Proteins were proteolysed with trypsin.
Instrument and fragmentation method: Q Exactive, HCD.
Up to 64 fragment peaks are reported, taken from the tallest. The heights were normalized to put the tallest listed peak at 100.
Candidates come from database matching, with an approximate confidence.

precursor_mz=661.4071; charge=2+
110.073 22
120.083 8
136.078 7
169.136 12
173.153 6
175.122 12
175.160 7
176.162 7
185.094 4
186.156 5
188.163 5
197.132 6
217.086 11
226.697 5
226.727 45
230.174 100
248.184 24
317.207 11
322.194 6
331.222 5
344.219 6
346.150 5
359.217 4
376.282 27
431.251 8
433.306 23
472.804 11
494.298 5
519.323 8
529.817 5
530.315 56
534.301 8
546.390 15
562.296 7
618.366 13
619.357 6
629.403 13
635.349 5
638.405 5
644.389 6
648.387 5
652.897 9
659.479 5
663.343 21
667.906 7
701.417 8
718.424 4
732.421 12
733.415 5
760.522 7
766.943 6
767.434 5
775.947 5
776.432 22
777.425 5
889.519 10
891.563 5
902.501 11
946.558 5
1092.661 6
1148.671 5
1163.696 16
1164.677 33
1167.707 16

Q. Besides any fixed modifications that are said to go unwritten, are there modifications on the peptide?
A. Yes. Modification(s): a TMT 6/10/11-plex tag on the N-terminus and a TMT 6/10/11-plex tag on K8.

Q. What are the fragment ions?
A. 230.174 -> whole tag | 317.207 -> b1 | 376.282 -> y1 | 431.251 -> b2 | 433.306 -> y2 | 494.298 -> y7-H2O 2+ | 534.301 -> a3 | 546.390 -> y3 | 562.296 -> b3 | 635.349 -> a4 | 652.897 -> precursor-NH3 2+ | 659.479 -> y4 | 663.343 -> b4 | 760.522 -> y5 | 776.432 -> b5 | 777.425 -> b5 13C | 889.519 -> b6 | 891.563 -> y6

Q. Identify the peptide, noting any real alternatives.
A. (tmt)-SNMTILGK(tmt)
Assignment confidence: 0.99